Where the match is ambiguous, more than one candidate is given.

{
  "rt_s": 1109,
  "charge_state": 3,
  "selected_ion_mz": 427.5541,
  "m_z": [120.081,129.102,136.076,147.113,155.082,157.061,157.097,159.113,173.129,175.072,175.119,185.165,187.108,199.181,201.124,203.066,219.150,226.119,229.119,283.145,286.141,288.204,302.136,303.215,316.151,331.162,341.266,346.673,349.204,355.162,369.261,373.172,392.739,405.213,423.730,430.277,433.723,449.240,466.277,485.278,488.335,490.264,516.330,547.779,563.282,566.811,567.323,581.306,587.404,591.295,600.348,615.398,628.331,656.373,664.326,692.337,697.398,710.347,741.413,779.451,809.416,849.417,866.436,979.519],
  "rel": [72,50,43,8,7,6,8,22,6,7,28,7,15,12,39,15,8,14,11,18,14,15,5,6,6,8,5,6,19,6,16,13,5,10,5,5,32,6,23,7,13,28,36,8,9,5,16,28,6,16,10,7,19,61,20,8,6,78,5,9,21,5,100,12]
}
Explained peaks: 866.436 [y7] | 710.347 [y5] | 129.102 [internal-GV-CO] | 136.076 [Imm-Y] | 201.124 [internal-DL-CO] | 433.723 [y7++] | 490.264 [y8++] | 581.306 [y4] | 175.119 [y1] | 466.277 [y3] | 159.113 [a2] | 809.416 [y6] | 591.295 [y10++] | 187.108 [b2] | 203.066 [internal-SD] | 286.141 [internal-DLG] | 373.172 [internal-SDLG] | 979.519 [y8] | 229.119 [internal-DL] | 405.213 [y6++] | 157.097 [internal-GV] | 692.337 [y5-H2O] | 547.779 [y9++] | 175.072 [internal-SD-CO] | 346.673 [y5-H2O++] | 303.215 [y2] | 316.151 [internal-SDL] | 302.136 [b3] | 849.417 [y7-NH3]
Rank 1: VSDLGVEDYKR - very strong, 99%
Chemical formula: C55H89N15O20
Calculated mass: 1279.6408 Da
Backbone bonds with an ion: 10 of 10
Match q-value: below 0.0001
Measured neutral mass: 1279.640 Da
Likely interfering peptide: RLVFVTNNSTK/3 at m/z 426.91, with 147.113 [y1] | 369.261 [b3] | 516.330 [b4] | 563.282 [y5] | 615.398 [b5] | 664.326 [y6]

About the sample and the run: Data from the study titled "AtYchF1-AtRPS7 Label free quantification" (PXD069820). The sample was taken from Arabidopsis thaliana. Conditions of this sample: material: whole seedlings; time: 11 days old. The proteins underwent trypsin digestion. Spectra from Orbitrap Fusion Lumos, fragmentation method HCD.